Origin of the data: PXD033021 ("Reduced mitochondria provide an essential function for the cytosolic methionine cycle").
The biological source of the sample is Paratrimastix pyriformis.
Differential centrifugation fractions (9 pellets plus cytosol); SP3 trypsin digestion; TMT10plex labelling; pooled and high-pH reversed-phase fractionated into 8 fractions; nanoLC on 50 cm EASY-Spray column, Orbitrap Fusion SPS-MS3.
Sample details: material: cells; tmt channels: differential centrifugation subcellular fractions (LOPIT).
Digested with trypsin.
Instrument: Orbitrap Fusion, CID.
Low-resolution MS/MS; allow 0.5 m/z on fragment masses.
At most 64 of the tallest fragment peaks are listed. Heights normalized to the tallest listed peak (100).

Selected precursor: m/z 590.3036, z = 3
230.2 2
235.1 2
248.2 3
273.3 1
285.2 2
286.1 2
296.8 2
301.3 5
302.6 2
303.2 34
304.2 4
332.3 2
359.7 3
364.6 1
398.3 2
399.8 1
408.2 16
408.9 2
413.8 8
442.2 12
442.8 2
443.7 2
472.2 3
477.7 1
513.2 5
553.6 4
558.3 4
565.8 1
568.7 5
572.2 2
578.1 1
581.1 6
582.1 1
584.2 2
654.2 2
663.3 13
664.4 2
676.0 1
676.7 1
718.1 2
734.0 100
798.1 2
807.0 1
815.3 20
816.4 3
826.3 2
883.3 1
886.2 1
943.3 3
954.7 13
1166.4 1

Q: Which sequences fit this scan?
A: [+229.1629]-APPPAYGAPHYDQR
How sure: very strong
Lower-ranked matches: none

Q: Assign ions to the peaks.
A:
303.2  y2
581.1  y4
718.1  y5
359.7  y5 2+
815.3  y6
408.2  y6 2+
943.3  y8
472.2  y8 2+
553.6  y9 2+
301.3  b1
398.3  b2
663.3  b5
442.2  b7 2+
954.7  b8
734.0  b12 2+
286.1  y2-NH3
582.1  y4 13C
664.4  b5 13C
816.4  y6 13C

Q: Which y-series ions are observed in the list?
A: y2, y4, y5, y6, y8 and y9.

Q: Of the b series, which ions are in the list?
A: b1, b2, b5, b7, b8 and b12.

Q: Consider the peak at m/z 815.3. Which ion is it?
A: Peak m/z 815.3 -> y6: the last 6 residues (PHYDQR), charge 1+.

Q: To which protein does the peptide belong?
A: 5'-3' exoribonuclease 2 (PAPYR_5818, A0ABQ8UNX3), residues 1318 to 1331.